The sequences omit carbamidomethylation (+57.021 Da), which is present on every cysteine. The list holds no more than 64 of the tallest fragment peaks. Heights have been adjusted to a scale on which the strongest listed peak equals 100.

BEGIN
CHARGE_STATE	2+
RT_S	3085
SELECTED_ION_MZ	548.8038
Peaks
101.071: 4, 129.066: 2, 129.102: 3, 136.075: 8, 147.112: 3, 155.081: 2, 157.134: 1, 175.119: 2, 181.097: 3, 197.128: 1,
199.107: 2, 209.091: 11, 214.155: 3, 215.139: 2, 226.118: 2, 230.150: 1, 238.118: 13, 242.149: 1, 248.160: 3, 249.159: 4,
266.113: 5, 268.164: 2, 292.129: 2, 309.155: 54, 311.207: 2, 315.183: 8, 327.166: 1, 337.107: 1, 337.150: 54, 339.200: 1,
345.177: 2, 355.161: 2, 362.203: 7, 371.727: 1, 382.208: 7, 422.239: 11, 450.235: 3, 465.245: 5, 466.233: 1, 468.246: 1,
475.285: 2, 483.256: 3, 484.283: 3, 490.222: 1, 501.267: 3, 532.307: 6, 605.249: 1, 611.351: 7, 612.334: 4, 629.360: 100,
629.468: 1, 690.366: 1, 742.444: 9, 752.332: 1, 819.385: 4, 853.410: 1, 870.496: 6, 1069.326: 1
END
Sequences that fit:
1. EPGAIPGINTK (confidence 99%)
Molecular formula: C48H81N13O16
Calculated monoisotopic mass: 1095.5924 Da
Protein match: Lactoylglutathione lyase (AXG93_939s1370, A0A176VLZ5)
Species: Marchantia polymorpha
Observed mass: 1095.593 Da
Order not fixed by the main ion series: G3-A4
Interpreted peaks:
147.112: y1
248.160: y2
362.203: y3
475.285: y4
532.307: y5
629.360: y6
315.183: y6(2+)
742.444: y7
371.727: y7(2+)
870.496: y9
484.283: y10(2+)
355.161: b4
468.246: b5
129.102: y1-H2O
230.150: y2-H2O
345.177: y3-NH3
611.351: y6-H2O
612.334: y6-NH3
209.091: b2-H2O
266.113: b3-H2O
337.150: b4-H2O
450.235: b5-H2O
199.107: a2
327.166: a4
101.071: int. GA-CO
129.066: int. GA
155.081: int. PG
226.118: int. PGA
242.149: int. GAI
268.164: int. IPG
339.200: int. PGAI
382.208: int. PGIN
483.256: int. PGINT

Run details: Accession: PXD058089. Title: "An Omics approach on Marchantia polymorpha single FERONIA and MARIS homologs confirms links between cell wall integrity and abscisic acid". Material from Marchantia polymorpha was analysed. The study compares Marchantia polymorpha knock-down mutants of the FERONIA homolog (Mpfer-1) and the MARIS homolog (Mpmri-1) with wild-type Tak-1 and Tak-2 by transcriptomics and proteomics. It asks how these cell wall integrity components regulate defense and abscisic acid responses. Conditions of this sample: run type: fraction series; material: thallus with rhizoids; pooled conditions: Tak-1, Tak-2, Mpfer-1, Mpmri-1; extract: strong cation exchange fractionation; fraction: SCX fraction 5. The enzyme used for digestion was trypsin. MS2 spectra: HCD, acquired on Q Exactive Plus.